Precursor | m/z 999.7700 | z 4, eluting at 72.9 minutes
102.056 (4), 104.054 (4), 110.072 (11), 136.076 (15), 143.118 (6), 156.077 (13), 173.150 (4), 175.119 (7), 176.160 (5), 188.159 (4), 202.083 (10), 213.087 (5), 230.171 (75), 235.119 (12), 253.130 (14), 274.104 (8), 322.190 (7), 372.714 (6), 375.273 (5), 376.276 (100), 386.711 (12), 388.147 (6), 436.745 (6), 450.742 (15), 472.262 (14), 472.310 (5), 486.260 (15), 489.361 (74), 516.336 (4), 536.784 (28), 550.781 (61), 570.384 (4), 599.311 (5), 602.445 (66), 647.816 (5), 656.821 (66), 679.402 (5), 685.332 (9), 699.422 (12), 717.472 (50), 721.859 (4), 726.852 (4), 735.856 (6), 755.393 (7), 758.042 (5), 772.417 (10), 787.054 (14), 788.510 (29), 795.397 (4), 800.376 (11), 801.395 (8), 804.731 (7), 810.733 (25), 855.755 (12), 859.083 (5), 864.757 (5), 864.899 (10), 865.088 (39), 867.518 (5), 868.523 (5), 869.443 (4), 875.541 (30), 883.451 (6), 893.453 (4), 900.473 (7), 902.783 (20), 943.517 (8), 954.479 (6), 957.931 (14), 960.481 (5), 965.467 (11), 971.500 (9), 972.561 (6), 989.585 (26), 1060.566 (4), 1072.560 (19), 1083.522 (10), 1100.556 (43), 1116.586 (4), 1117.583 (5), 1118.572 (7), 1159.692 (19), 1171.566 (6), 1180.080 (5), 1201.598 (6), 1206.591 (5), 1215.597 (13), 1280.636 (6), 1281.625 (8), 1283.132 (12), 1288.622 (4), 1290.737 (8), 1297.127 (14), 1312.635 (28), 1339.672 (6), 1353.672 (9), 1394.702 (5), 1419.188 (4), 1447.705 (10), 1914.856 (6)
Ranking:
* (+229.16)-QREEQAEPDGTEEADK(+229.16)SAYLMGLNSADLLK(+229.16) (95%)
Modifications: a TMT 6/10/11-plex tag on the N-terminus, a TMT 6/10/11-plex tag on K16 and a TMT 6/10/11-plex tag on K30; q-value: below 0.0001; Taxon: Mus musculus; Measured neutral mass: 3995.051 Da; Residues whose order the peaks leave open: Q1-E3, A14-D15
Ions assigned: y1 (376.276); y2 (489.361); y3 (602.445); y4 (717.472); y5 (788.510); y6 (875.541); y7 (989.585); y9 (1159.692); y10 (1290.737); y27³⁺ (1118.572); b3²⁺ (322.190); b4 (772.417); b4²⁺ (386.711); b5 (900.473); b5²⁺ (450.742); b6²⁺ (486.260); b7 (1100.556); b7²⁺ (550.781); b8²⁺ (599.311); b9 (1312.635); b9²⁺ (656.821); b10²⁺ (685.332); b11²⁺ (735.856); b12²⁺ (800.376); b13²⁺ (864.899); b15 (1914.856); b15²⁺ (957.931); b16³⁺ (758.042); b17²⁺ (1180.080); b17³⁺ (787.054); b18²⁺ (1215.597); b18³⁺ (810.733); b19²⁺ (1297.127); b19³⁺ (865.088); b20²⁺ (1353.672); b20³⁺ (902.783); b21²⁺ (1419.188); b22²⁺ (1447.705); b22³⁺ (965.467); y7-NH3 (972.561); b4-NH3 (755.393); b5-NH3 (883.451); b6-NH3 (954.479); b7-NH3 (1083.522); b9-H2O²⁺ (647.816); b11-H2O²⁺ (726.852); b17-NH3²⁺ (1171.566); b18-H2O²⁺ (1206.591); b19-NH3²⁺ (1288.622); a7 (1072.560); internal-NS (202.083); internal-PD (213.087); internal-DGT (274.104); internal-NSAD (388.147); internal-K(+229.16)SA (516.336); internal-K(+229.16)SAY (679.402); E immonium (102.056); M immonium (104.054); Y immonium (136.076); cleaved tag (230.171)

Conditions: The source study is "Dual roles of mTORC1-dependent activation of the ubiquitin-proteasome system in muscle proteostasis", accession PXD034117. The sample under study is from Mus musculus. Experimental condition: material: skeletal muscle. Protein digestion was performed with trypsin. Data acquired on Q Exactive HF.